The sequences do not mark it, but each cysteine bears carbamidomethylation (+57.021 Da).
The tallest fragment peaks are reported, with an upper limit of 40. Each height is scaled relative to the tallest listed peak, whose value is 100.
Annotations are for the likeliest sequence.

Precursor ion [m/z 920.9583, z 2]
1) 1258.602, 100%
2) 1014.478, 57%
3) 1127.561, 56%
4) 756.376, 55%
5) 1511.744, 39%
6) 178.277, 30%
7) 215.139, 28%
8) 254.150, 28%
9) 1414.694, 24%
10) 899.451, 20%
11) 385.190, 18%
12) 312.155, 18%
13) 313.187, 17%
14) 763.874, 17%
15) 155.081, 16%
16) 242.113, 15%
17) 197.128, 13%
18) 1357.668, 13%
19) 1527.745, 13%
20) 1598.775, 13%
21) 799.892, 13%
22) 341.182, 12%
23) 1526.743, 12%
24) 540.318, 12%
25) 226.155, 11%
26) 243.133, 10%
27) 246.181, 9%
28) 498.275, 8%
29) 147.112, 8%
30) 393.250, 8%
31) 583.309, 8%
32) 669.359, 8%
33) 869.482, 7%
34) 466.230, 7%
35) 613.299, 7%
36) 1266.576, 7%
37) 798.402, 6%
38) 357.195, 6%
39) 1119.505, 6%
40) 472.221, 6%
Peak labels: 147.112 y1; 246.181 y2; 393.250 y3; 540.318 y4; 669.359 y5; 798.402 y6; 899.451 y7; 1014.478 y8; 1127.561 y9; 1258.602 y10; 1357.668 y11; 1414.694 y12; 1511.744 y13; 756.376 y13(2+); 1598.775 y14; 799.892 y14(2+); 243.133 b2; 583.309 b6; 312.155 b3-18; 466.230 b5-18; 215.139 a2; 155.081 int(PG); 242.113 int(SPG); 254.150 int(PGV); 341.182 int(SPGV); 385.190 int(PGVM); 498.275 int(PGVMI); 613.299 int(PGVMID)
Likeliest peptide: EISPGVMIDTEEFFVK
Match confidence: 0.99
Could also be: -
Molecular formula: C84H129N17O27S
Cleavages seen: 14 of 15
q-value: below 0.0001

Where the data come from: Species in the dataset: Homo sapiens and Mus musculus. Conditions of this sample: genotype: JMJD5 wild type. Digest: trypsin. Run on Orbitrap Fusion Lumos, fragmented with HCD.